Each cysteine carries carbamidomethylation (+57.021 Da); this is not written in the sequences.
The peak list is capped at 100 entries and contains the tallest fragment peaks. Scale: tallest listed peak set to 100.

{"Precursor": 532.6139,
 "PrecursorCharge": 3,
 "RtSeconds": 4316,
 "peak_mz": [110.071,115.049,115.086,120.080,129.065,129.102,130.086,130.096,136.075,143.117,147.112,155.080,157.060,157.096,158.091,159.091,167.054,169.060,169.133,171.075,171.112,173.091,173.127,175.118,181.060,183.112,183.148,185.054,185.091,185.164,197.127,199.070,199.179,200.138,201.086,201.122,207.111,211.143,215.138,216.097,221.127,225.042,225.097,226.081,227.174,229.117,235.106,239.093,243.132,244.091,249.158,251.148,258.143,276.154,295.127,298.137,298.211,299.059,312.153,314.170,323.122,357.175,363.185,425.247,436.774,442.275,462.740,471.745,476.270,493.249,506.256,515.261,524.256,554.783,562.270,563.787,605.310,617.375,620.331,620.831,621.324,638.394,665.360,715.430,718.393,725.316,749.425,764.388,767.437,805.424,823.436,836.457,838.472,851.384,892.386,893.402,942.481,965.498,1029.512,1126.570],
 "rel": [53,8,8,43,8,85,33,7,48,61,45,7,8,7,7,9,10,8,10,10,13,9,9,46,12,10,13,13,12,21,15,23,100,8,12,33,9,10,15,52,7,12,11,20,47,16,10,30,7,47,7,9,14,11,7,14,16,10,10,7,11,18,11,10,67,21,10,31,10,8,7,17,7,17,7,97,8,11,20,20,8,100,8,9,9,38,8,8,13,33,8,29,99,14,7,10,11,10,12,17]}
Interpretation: NELLPSHSLELSEK
ID confidence: very high
PTMs: none; Molecular formula: C69H114N18O25; Calculated monoisotopic mass: 1594.8203 Da; Bond coverage: 12 of 13; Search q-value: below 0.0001; Protein: Proteasome maturation protein (POMP, A0A671UVY6); Order not shown by the fragments: N1-E2
Peak identities:
m/z 563.787: y10^2
m/z 129.102: y1-H2O
m/z 110.071: imm. H
m/z 216.097: a2
m/z 244.091: b2
m/z 147.112: y1
m/z 130.086: y1-NH3
m/z 805.424: y7
m/z 471.745: y8^2
m/z 620.831: y11^2 M+1
m/z 226.081: b2-H2O
m/z 620.331: y11^2
m/z 357.175: b3
m/z 515.261: y9^2
m/z 554.783: y10-H2O^2
m/z 1126.570: y10
m/z 258.143: y2-H2O
m/z 1029.512: y9
m/z 276.154: y2
m/z 942.481: y8
m/z 363.185: y3
m/z 462.740: y8-H2O^2
m/z 476.270: y4
m/z 718.393: y6
m/z 173.091: y3-H2O^2
m/z 605.310: y5
m/z 506.256: y9-H2O^2
Looks chimeric with: LIAEPVPGIR/2 at m/z 532.83, with y1 175.118, b2 227.174, b3 298.211, y4 442.275, y6 638.394, y7 767.437, y8 838.472

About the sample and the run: The sample derives from Sparus aurata. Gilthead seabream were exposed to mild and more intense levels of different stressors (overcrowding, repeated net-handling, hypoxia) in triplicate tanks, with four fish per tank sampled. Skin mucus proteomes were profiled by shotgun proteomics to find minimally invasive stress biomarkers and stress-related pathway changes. Sample conditions: material: skin mucus; treatment: repeated net-handling. Digestion enzyme: trypsin. What were the spectra measured on? Q Exactive.